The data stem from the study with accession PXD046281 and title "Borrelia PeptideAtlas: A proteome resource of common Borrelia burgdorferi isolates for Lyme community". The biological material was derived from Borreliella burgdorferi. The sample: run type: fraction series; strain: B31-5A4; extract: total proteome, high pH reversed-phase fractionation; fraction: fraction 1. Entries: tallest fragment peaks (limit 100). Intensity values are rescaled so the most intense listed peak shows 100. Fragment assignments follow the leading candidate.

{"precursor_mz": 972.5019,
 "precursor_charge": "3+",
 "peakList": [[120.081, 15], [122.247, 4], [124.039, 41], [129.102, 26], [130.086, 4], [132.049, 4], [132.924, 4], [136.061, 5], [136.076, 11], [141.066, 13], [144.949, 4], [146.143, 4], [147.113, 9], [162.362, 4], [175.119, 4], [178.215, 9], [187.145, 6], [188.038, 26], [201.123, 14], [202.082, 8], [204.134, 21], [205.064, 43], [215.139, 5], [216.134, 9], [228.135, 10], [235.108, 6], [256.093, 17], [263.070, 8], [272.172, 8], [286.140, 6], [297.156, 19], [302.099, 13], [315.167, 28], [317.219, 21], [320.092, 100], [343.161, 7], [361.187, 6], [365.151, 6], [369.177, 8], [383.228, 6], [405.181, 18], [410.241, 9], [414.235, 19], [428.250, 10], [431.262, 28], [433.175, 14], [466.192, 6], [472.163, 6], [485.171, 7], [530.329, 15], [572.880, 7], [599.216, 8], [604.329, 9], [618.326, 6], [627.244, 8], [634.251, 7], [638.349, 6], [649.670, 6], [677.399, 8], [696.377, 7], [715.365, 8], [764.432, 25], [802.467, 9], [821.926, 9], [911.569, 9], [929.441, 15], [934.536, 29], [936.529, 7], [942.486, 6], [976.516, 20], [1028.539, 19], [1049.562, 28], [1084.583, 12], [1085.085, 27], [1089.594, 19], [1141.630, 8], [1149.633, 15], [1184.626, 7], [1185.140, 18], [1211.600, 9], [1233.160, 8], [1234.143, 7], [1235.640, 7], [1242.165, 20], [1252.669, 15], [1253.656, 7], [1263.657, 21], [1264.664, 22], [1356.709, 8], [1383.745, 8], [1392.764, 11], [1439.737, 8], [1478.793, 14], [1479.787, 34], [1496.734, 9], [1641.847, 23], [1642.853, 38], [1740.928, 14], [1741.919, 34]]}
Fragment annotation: y(1) = 147.113, y(2) = 204.134, y(3) = 317.219, y(4) = 431.262, y(4)^2+ = 216.134, y(5) = 530.329, y(6) = 677.399, y(7) = 764.432, y(9) = 934.536, y(10) = 1049.562, y(12) = 1263.657, y(13)^2+ = 696.377, y(14) = 1478.793, y(15) = 1641.847, y(16) = 1740.928, y(19)^2+ = 1028.539, y(20)^2+ = 1085.085, y(21)^2+ = 1141.630, y(22)^2+ = 1185.140, y(23)^2+ = 1242.165, b(2) = 205.064, b(3) = 320.092, b(4) = 433.175, b(6) = 634.251, y(1)-H2O = 129.102, y(1)-NH3 = 130.086, y(4)-NH3 = 414.235, y(23)-H2O^2+ = 1233.160, b(2)-CH4SO = 141.066, b(3)-CH4SO = 256.093, b(4)-CH4SO = 369.177, a(4) = 405.181, internal SI = 201.123, internal NS = 202.082, internal LN = 228.135, internal SF = 235.108, internal M[+15.9949]D = 263.070, internal DGL = 286.140, internal LNS-H2O = 297.156, internal LNS = 315.167, internal DLN = 343.161, internal FVN = 361.187, internal LNSI = 428.250, imm F = 120.081, imm Y = 136.076, y(12) 13C = 1264.664, y(15) 13C = 1642.853
Call: GM[+15.9949]DLNSILN[+0.9840]SIVYSKDVDGLSFVNLGK, probability 0.60 or GM[+15.9949]DLNSILNSIVYSKDVDGLSFVNLGK as its M+1 isotope, probability 0.25
Either deamidation, or the instrument picked a heavier isotope.
Neutral mass: 2914.484 Da